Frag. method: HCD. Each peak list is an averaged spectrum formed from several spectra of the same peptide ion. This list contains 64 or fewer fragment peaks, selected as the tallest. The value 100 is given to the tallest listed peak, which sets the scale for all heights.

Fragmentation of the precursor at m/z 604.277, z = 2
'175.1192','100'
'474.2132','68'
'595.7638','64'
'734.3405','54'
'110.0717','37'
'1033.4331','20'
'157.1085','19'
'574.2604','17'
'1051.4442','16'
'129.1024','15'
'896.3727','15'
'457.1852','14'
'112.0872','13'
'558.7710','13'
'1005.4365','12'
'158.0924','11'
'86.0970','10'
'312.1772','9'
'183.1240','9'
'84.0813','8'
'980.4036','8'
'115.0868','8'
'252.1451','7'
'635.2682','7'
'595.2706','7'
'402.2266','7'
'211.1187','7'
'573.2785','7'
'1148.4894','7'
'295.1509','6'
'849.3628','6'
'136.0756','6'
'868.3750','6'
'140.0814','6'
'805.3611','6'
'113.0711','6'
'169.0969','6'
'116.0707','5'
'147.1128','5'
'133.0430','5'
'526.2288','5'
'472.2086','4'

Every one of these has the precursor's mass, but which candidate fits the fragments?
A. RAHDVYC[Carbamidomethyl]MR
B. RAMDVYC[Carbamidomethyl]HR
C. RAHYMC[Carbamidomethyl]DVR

(B)

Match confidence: high
Interpreted peaks: 175.12 y1, 312.18 y2, 472.21 y3, 635.27 y4, 734.34 y5, 849.36 y6, 980.40 y7, 1051.44 y8, 526.23 y8 2+, 474.21 b4, 573.28 b5, 896.37 b7, 1033.43 b8, 157.11 y1-H2O, 158.09 y1-NH3, 295.15 y2-NH3, 211.12 b2-NH3, 457.19 b4-NH3, 868.38 a7, 1005.44 a8, 595.27 prec-H2O 2+, 595.76 prec-NH3 2+, 110.07 Imm-H, 112.09 Imm-R-NH3, 133.04 Imm-C(cam), 136.08 Imm-Y